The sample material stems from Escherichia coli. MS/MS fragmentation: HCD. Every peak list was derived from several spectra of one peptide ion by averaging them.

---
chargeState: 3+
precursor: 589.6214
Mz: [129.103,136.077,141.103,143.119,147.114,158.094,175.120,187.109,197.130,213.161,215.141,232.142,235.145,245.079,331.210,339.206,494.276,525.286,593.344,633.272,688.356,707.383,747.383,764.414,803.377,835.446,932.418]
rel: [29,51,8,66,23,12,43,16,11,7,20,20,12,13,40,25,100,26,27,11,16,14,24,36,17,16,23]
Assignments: 175.12 (y1 +R) | 232.14 (y2 +G) | 331.21 (y3 +V) | 494.28 (y4 +Y) | 593.34 (y5 +V) | 707.38 (y6 +N) | 764.41 (y7 +G) | 835.45 (y8 +A) | 339.21 (b3 +(cam)-IPA) | 525.29 (b4 +W) | 688.36 (b5 +Y) | 803.38 (b6 +D) | 932.42 (b7 +E) | 158.09 (y1-NH3) | 747.38 (y7-NH3) | 143.12 (a1) | 245.08 (DE internal) | 633.27 (PAWYD internal) | 136.08 (immonium Y)
Peptide candidates:
- (cam)-IPAWYDEAGNVYVGR, 99%
Mods: carbamidomethylation on the N-terminus | Monoisotopic mass: 1765.8424 Da | Share of listed intensity explained: 82% | Backbone bonds with an ion: 12 of 14 | Protein match: Valine--tRNA ligase (valS, P07118) | Residues the ladder does not order: I1-A3